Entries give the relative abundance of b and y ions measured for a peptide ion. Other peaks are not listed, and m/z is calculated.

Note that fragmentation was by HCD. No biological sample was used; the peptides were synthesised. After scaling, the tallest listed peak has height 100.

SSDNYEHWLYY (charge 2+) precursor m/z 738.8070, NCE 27
175.07, 10 (b2)
182.08, 65 (y1)
345.14, 60 (y2)
566.74, 6 (b9²⁺)
833.31, 17 (b7)
910.41, 6 (y6)
1019.39, 45 (b8)
1073.47, 5 (y7)
1132.47, 100 (b9)
1295.53, 20 (b10)

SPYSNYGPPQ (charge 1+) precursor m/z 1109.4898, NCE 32
147.08, 4 (y1)
185.09, 3 (b2)
244.13, 26 (y2)
341.18, 100 (y3)
348.16, 8 (b3)
398.20, 18 (y4)
435.19, 2 (b4)
549.23, 7 (b5)
561.27, 3 (y5)
675.31, 1 (y6)
712.29, 10 (b6)
762.34, 1 (y7)
769.32, 4 (b7)
866.37, 2 (b8)
963.42, 1 (b9)

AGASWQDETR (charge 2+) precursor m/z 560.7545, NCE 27
129.07, 21 (b2)
175.12, 9 (y1)
200.10, 30 (b3)
276.17, 19 (y2)
287.14, 19 (b4)
405.21, 9 (y3)
417.69, 26 (y6²⁺)
461.21, 19 (y7²⁺)
473.21, 6 (b5)
496.73, 12 (y8²⁺)
520.24, 55 (y4)
525.24, 12 (y9²⁺)
648.29, 100 (y5)
834.37, 82 (y6)
921.41, 73 (y7)
992.44, 10 (y8)
1049.46, 8 (y9)

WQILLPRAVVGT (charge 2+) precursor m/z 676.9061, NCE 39
120.07, 7 (y1)
177.09, 5 (y2)
315.15, 100 (b2)
428.23, 22 (b3)
541.31, 3 (b4)
602.36, 4 (y6)
699.41, 77 (y7)
812.50, 43 (y8)
907.55, 3 (b7)
925.58, 80 (y9)
978.59, 2 (b8)
1038.67, 97 (y10)
1077.66, 3 (b9)
1166.73, 13 (y11)
1176.73, 2 (b10)
1233.75, 1 (b11)

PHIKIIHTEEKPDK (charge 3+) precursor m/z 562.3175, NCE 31
147.11, 30 (y1)
235.12, 100 (b2)
348.20, 7 (b3)
359.19, 20 (y3)
420.27, 30 (b7²⁺)
423.71, 14 (y7²⁺)
470.79, 8 (b8²⁺)
487.29, 10 (y4)
492.24, 13 (y8²⁺)
616.33, 9 (y5)
663.88, 7 (b11²⁺)
669.37, 31 (y11²⁺)
702.47, 10 (b6)
725.92, 68 (y12²⁺)
745.37, 14 (y6)
769.92, 20 (b13²⁺)
794.45, 12 (y13²⁺)
846.42, 37 (y7)
983.48, 9 (y8)

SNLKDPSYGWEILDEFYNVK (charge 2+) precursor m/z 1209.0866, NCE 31
147.11, 5 (y1)
202.08, 60 (b2)
246.18, 7 (y2)
315.17, 26 (b3)
360.22, 15 (y3)
443.26, 8 (b4)
523.29, 13 (y4)
558.29, 100 (b5)
639.29, 2 (b11²⁺)
655.34, 3 (b6)
670.36, 12 (y5)
695.84, 1 (b12²⁺)
742.37, 4 (b7)
799.40, 19 (y6)
809.89, 1 (b14²⁺)
874.41, 1 (b15²⁺)
905.44, 11 (b8)
914.43, 13 (y7)
930.45, 4 (y15²⁺)
947.95, 1 (b16²⁺)
962.46, 3 (b9)
1027.51, 15 (y8)
1052.01, 8 (y17²⁺)
1086.50, 1 (b18²⁺)
1108.55, 4 (y18²⁺)
1136.03, 1 (b19²⁺)
1140.59, 8 (y9)
1148.54, 5 (b10)
1269.64, 8 (y10)
1277.58, 4 (b11)
1390.66, 3 (b12)
1455.72, 3 (y11)
1503.75, 2 (b13)
1512.74, 10 (y12)
1618.77, 2 (b14)
1675.80, 3 (y13)
1762.83, 1 (y14)
1859.89, 9 (y15)
1974.91, 1 (y16)

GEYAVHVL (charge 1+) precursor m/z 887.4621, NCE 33
350.13, 87 (b3)
368.23, 100 (y3)
421.17, 86 (b4)
467.30, 15 (y4)
520.24, 25 (b5)
657.30, 94 (b6)
756.37, 39 (b7)

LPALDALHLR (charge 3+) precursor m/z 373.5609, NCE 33
175.12, 34 (y1)
211.14, 6 (b2)
213.13, 34 (y3²⁺)
269.68, 9 (y4²⁺)
282.18, 9 (b3)
288.20, 38 (y2)
305.20, 17 (y5²⁺)
362.71, 22 (y6²⁺)
419.25, 24 (y7²⁺)
425.26, 79 (y3)
454.77, 16 (y8²⁺)
503.30, 3 (y9²⁺)
510.29, 1 (b5)
538.35, 34 (y4)
581.33, 2 (b6)
609.38, 64 (y5)
724.41, 100 (y6)
837.49, 30 (y7)
908.53, 24 (y8)